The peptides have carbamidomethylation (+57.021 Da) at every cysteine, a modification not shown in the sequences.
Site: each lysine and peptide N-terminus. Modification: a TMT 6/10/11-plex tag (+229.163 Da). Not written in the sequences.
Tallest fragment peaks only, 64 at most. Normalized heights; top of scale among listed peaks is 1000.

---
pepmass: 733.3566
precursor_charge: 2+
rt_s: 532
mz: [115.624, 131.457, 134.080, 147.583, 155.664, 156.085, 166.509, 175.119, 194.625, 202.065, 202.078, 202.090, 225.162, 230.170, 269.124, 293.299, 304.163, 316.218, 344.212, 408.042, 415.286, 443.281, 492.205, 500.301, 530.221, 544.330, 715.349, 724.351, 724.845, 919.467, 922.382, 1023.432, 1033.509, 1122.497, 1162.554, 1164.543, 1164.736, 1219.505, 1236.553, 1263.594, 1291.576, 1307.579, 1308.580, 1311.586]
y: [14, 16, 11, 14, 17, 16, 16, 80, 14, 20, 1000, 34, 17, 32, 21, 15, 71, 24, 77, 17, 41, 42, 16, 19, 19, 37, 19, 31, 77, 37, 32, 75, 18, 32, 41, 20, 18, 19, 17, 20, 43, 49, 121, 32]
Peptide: NVTSSSNNEER, probability 99%
Molecular formula: C54[13C]4H97N18[15N]O25
Theoretical neutral mass: 1464.7008 Da
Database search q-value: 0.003
Observed mass: 1464.699 Da
Stretches of unproven order: S4-N7
Assignments:
  175.119 y1
  230.170 tag ion
  304.163 y2
  316.218 a1
  344.212 b1
  415.286 a2
  443.281 b2
  530.221 y4-NH3
  544.330 b3
  724.351 parent-H2O^2
  724.845 parent-NH3^2
  919.467 b7
  922.382 y8
  1023.432 y9
  1033.509 b8
  1122.497 y10
  1162.554 b9
  1263.594 a10
  1291.576 b10

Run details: Organism(s): Chryseobacterium sp. P567. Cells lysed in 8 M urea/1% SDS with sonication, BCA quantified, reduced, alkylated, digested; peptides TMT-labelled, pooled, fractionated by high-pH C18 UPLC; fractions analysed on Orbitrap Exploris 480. Sample details: strain: WX1; material: cells; time: 24 h; medium: doxycycline degradation medium. Cleavage enzyme: trypsin. Instrument: Orbitrap Exploris 480; fragmentation: HCD.